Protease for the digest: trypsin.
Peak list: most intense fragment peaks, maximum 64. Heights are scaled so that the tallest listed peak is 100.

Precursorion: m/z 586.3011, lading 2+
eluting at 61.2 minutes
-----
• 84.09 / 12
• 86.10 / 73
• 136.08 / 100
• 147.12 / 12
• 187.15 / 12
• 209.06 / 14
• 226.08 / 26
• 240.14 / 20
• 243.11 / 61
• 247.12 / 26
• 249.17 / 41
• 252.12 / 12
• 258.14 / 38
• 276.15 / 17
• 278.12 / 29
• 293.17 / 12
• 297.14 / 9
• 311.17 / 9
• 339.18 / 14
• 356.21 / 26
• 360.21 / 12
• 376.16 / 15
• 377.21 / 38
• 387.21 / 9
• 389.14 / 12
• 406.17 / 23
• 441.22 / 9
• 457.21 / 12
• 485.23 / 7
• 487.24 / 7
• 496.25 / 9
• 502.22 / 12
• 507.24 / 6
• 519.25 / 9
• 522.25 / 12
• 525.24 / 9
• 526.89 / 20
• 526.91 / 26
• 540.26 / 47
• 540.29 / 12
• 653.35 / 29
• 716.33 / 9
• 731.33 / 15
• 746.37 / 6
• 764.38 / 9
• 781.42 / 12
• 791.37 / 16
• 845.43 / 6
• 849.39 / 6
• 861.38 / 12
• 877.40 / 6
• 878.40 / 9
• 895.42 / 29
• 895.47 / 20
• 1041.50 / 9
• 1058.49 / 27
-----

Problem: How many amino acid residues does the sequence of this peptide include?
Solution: 9 residues long.

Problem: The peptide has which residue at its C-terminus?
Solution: Residue: lysine (K).

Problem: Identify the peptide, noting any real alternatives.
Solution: IYNQIYTEK - confident

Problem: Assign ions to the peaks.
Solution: {"immonium Y": 136.08, "y2-H2O": 258.14, "y2": 276.15, "y3": 377.21, "internal YNQ": 406.17, "internal IYTE": 507.24, "b4": 519.25, "y4-H2O": 522.25, "y4": 540.26, "y5": 653.35, "y6-NH3": 764.38, "y6": 781.42, "y7": 895.47, "y8-NH3": 1041.50}

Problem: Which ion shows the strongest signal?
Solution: m/z 136.08 is immonium Y: the immonium ion of tyrosine.